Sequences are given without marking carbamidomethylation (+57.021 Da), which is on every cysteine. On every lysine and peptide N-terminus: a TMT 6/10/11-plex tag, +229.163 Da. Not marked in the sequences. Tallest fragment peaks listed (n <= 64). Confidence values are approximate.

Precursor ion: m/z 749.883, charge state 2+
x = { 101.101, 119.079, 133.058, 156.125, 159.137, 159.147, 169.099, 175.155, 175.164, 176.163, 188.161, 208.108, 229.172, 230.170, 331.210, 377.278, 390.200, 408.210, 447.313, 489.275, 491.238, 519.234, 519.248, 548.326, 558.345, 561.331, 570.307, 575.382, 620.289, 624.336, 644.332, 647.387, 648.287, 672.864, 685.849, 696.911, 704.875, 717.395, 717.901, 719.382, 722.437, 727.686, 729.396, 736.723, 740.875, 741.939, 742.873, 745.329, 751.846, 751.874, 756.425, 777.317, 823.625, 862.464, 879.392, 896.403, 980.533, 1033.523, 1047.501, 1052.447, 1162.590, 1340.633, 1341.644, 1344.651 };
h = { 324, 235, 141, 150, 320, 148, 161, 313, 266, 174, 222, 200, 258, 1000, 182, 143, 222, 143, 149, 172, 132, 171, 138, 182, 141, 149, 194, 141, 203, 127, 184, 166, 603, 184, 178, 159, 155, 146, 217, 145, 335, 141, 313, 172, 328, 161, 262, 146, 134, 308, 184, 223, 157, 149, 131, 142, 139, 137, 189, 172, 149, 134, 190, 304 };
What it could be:
1. CEEEFQAK - 0.98
Monoisotopic mass: 1497.7539 Da
Matched intensity: 28%
Bonds covered: 6 of 7
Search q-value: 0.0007
Annotated peaks: 230.170: cleaved tag, 648.287: b3, 722.437: y4, 740.875: precursor-H2O^2, 777.317: b4, 390.200: b1, 620.289: a3, 1052.447: b6, 447.313: y2, 558.345: y3-NH3, 575.382: y3, 980.533: y6, 519.248: b2

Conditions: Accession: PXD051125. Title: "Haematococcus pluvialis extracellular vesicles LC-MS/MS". Conditions of this sample: organism: Haematococcus pluvialis; material: extracellular vesicles from culture medium; treatment: high light (350 µmol/m2/s) and sodium acetate (45 mM) stress; extract: exosome protein extraction kit, tryptic peptides; method: TMT labelling, HPLC fractionation, LC-MS/MS. Protease: trypsin.